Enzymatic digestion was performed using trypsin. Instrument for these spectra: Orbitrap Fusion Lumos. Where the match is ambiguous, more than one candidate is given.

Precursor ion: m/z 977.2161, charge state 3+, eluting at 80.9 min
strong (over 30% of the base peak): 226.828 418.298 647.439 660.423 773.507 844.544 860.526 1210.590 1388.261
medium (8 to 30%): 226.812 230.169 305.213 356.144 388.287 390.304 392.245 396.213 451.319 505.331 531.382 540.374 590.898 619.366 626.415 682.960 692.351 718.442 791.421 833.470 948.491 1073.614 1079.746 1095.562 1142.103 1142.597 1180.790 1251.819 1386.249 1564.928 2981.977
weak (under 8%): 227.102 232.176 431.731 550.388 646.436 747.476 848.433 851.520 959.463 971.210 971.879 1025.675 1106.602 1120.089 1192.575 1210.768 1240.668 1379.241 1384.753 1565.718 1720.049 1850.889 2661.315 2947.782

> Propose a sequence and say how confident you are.
  (+304.21)-SINVDDFDPEELATK(+304.21)PVK(+304.21) (0.99)

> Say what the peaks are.
y3+ 647.439
b8+ 1210.590
y10++ 860.526
y1+ 451.319
b6+ 948.491
b1+ 392.245
b5+ 833.470
cleaved tag 305.213
b15++ isotope 1142.597
b3+ 619.366
int PEE 356.144
y6++ 626.415
b7+ 1095.562
b4+ 718.442
y6+ 1251.819
y5++ 590.898
b2+ 505.331
y7++ 682.960
b15++ 1142.103
y4++ 540.374
y4+ 1079.746
y5+ 1180.790
y10-H2O++ 851.520
b11+ 1565.718
b14+ 1850.889
y8++ 747.476
int PE 227.102
b8-H2O+ 1192.575
y10+ 1720.049
p-H2O+++ 971.210
y2+ 550.388
y14++ 1106.602

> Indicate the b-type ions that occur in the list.
b1, b2, b3, b4, b5, b6, b7, b8, b11, b14 and b15.

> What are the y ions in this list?
y1, y2, y3, y4, y5, y6, y7, y8, y10 and y14.

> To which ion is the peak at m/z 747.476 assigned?
It is y8++ at m/z 747.476: the last 8 residues (ELATKPVK), charge 2+.

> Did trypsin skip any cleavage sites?
None were missed.